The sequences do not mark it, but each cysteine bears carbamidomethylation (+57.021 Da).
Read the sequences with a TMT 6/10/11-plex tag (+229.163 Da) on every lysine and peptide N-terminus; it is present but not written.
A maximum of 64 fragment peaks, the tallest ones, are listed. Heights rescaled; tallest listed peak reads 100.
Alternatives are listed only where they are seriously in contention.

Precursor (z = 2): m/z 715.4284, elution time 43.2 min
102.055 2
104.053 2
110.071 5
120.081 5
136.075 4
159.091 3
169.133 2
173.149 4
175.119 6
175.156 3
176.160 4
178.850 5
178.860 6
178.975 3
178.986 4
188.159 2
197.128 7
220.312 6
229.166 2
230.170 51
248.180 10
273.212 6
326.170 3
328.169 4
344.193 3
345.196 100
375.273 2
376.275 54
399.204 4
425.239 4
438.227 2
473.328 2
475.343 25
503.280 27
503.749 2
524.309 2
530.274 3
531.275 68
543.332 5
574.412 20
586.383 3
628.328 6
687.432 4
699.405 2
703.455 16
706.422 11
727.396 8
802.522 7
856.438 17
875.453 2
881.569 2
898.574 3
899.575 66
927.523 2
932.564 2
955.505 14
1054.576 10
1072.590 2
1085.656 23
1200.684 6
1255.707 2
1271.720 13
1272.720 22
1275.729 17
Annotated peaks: 102.055: Imm-E, 159.091: Imm-W, 169.133: internal-PV-CO, 197.128: internal-PV, 230.170: whole tag, 326.170: internal-PVE, 345.196: b1, 376.275: y1, 425.239: internal-PVEV, 475.343: y2, 503.280: a2, 524.309: internal-PVEVV, 531.275: b2, 543.332: y7(2+), 574.412: y3, 628.328: b3, 699.405: a4, 703.455: y4, 706.422: precursor-H2O(2+), 727.396: b4, 802.522: y5, 856.438: b5, 881.569: y6-H2O, 899.575: y6, 955.505: b6, 1054.576: b7, 1085.656: y7
Best hit: DWPVEVVK (very high, 99%)
Calculated monoisotopic mass: 1428.8382 Da | Mass error: +2.8 ppm | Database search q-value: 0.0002 | Protein: FprA family A-type flavoprotein (DQK91_13865, A0A6P1ZEH7) | Location: 120-127 | Residues the ladder does not order: none

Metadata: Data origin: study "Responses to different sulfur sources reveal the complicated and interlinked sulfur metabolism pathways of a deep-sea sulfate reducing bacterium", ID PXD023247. Source organism: Oceanidesulfovibrio marinus. Sample conditions: run type: fraction series; strain: CS1; material: cells. Cleaved with trypsin. The instrument in this experiment was Q Exactive Plus; ions were fragmented by HCD.